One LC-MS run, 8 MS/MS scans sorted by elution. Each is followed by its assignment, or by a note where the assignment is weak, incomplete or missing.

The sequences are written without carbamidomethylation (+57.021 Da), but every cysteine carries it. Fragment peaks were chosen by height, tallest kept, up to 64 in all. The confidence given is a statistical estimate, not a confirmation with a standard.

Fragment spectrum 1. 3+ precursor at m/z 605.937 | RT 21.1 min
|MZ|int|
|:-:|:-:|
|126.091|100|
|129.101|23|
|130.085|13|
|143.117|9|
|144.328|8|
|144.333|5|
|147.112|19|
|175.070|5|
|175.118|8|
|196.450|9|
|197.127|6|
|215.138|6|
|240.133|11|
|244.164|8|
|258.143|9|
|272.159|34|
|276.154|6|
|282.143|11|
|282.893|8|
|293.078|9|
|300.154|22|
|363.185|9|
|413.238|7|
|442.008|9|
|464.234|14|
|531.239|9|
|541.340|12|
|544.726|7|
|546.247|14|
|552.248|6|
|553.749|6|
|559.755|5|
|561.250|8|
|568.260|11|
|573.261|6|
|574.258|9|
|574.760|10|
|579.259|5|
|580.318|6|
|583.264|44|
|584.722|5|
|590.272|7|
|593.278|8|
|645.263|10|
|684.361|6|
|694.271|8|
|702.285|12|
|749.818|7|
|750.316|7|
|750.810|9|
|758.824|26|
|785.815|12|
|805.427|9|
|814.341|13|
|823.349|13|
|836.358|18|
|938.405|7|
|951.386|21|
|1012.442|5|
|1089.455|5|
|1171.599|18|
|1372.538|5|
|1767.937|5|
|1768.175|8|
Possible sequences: no reliable match

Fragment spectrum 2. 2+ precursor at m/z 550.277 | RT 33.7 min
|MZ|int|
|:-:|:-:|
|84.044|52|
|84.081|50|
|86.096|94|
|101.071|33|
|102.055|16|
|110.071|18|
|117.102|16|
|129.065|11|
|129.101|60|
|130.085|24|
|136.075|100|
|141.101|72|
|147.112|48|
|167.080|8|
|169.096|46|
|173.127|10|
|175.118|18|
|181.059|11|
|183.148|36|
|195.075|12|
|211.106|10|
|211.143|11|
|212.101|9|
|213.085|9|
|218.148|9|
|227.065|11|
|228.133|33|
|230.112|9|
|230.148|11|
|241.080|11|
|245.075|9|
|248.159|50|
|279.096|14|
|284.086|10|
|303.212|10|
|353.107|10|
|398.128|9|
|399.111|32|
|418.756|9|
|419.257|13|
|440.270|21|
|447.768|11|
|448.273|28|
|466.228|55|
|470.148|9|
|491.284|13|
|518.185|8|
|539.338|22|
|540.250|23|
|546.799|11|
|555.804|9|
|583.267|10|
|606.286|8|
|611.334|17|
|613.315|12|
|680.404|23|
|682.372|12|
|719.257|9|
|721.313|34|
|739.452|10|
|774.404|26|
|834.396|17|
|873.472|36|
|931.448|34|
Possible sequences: none found

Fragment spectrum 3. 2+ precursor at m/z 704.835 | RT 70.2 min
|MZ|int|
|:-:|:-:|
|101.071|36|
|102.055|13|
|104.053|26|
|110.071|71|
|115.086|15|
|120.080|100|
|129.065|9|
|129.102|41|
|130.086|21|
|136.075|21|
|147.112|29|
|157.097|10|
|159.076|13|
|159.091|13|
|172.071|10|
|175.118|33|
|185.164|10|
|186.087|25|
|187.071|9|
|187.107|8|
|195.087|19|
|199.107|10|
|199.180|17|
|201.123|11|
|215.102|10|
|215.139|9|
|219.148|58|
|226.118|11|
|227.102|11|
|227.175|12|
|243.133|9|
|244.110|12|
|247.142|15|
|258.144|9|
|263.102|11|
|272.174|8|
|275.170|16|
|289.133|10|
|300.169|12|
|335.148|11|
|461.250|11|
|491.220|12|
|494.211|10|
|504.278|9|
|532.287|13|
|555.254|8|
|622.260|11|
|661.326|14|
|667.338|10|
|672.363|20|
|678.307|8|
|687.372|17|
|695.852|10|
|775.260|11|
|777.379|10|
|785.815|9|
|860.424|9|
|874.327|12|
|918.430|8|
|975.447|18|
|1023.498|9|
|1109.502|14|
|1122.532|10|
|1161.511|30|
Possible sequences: {"VEIM[Oxidation]ENKDGETK": "50%"}
Annotated peaks: 147.112 = y(1), 860.424 = b(7), 975.447 = b(8), 1161.511 = b(10), 129.102 = y(1)-H2O, 130.086 = y(1)-NH3, 201.123 = a(2), 102.055 = Imm-E, 104.053 = Imm-M

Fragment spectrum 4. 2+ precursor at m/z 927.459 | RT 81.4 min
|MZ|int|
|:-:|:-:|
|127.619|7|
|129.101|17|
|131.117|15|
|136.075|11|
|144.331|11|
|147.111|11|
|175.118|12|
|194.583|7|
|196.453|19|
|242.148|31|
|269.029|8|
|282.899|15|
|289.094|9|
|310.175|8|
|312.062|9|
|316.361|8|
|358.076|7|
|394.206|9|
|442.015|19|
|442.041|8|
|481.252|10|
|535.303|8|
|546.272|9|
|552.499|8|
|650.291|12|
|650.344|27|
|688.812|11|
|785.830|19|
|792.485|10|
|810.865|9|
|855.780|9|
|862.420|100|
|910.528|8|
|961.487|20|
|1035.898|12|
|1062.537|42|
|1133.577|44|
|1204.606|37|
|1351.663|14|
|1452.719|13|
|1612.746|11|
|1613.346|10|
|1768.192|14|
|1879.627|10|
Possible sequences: not identified

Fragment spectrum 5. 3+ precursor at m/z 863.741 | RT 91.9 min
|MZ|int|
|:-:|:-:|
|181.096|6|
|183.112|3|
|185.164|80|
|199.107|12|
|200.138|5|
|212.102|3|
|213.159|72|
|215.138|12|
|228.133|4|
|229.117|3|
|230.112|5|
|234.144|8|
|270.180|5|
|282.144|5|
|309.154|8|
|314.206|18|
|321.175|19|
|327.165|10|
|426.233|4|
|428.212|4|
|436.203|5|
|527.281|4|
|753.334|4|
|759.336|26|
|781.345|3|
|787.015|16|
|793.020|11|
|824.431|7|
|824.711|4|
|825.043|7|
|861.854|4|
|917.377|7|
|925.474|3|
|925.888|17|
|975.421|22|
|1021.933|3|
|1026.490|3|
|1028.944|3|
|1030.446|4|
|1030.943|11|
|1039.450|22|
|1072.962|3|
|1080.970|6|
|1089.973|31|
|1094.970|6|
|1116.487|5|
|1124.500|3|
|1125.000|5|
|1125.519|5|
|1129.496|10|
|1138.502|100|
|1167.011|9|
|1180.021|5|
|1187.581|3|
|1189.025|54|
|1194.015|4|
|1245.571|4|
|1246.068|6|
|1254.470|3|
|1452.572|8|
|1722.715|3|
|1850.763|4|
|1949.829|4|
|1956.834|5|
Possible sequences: not identified

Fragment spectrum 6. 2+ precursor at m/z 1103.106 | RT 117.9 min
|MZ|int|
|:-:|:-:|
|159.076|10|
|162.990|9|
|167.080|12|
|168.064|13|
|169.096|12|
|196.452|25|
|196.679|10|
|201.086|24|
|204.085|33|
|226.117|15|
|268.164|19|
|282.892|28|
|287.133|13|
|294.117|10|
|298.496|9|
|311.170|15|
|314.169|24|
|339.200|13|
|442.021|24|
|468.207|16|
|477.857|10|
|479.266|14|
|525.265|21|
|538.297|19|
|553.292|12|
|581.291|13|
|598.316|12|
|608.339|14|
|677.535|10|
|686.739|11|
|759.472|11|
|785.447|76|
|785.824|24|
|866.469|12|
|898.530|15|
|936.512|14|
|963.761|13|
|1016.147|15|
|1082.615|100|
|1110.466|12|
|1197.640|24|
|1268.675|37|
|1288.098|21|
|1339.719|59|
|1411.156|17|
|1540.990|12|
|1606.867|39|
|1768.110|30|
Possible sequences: no confident match

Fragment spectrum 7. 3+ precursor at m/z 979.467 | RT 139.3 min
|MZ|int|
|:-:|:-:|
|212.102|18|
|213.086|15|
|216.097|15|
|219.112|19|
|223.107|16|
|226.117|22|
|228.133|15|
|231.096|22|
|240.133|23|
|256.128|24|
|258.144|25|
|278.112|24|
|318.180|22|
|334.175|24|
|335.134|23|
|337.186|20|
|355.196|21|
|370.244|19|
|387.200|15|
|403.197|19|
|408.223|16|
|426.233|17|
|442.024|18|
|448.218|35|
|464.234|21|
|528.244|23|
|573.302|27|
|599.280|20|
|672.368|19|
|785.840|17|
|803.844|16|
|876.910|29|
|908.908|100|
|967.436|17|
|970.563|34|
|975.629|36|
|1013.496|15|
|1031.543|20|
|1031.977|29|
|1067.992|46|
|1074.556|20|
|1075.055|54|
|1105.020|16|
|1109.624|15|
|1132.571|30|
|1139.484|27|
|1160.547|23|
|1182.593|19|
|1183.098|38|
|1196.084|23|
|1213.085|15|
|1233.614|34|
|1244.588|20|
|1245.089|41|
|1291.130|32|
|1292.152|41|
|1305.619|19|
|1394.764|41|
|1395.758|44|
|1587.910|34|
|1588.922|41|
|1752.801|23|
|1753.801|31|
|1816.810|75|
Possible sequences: no reliable match

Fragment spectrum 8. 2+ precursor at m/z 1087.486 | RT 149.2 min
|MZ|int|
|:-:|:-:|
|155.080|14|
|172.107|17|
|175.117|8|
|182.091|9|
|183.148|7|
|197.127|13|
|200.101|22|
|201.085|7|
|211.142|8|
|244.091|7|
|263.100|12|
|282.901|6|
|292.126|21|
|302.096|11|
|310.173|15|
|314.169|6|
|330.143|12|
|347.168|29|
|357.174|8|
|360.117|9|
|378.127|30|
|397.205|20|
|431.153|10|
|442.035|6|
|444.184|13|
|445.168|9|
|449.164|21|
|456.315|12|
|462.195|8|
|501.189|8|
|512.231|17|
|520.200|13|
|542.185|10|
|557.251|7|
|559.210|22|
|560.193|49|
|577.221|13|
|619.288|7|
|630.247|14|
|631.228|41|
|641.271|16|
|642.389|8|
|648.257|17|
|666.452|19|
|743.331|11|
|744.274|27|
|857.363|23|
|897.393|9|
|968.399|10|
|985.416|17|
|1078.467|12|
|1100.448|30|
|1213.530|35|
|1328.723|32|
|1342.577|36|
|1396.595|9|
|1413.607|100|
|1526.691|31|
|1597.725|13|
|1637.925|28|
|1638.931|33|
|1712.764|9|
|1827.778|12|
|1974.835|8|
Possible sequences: not identified

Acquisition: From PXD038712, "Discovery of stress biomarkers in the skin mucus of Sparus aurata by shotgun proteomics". In terms of species, the sample is from Sparus aurata. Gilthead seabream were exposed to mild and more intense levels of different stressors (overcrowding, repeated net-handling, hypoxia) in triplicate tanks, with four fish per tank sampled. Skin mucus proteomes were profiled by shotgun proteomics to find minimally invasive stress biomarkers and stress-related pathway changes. The sample was digested using trypsin. Measurements were performed with Q Exactive as the instrument.